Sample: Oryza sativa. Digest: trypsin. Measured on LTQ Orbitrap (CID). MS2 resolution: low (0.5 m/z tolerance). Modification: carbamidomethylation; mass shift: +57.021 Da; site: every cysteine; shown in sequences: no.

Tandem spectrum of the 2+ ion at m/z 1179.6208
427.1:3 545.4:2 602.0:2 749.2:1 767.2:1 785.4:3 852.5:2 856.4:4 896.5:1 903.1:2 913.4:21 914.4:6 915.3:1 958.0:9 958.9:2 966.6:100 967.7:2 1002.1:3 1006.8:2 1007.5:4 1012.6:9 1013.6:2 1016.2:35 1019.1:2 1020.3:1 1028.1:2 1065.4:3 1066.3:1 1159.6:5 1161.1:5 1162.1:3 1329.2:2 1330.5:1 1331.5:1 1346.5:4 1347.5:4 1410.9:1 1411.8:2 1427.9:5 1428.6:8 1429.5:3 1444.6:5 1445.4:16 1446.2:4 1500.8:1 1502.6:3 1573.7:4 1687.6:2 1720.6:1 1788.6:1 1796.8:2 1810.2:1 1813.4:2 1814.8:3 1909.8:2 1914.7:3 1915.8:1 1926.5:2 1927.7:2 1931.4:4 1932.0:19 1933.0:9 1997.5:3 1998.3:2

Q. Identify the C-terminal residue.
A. K, lysine.

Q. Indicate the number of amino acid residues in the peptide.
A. Residues: 22.

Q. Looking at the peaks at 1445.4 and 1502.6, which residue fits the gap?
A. Gap: 57.2 | Match: glycine (G) | Residue mass: 57.0

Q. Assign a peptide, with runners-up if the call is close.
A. DIVVPNFENGNFVGPTLLADVK [secure, 99%]

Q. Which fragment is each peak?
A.
mz,ion
966.6,y18++
1016.2,y19++
913.4,y9
1932.0,y18
1445.4,b13
1012.6,y10
1933.0,y18 13C
1428.6,b13-NH3
914.4,b8
1444.6,y14
1159.6,y11
1573.7,y15
1346.5,b12
856.4,y8
1065.4,y20++
1429.5,b13-NH3 13C
1502.6,b14
785.4,b7
427.1,b4
1796.8,b17-NH3
1013.6,y10 13C
915.3,b8 13C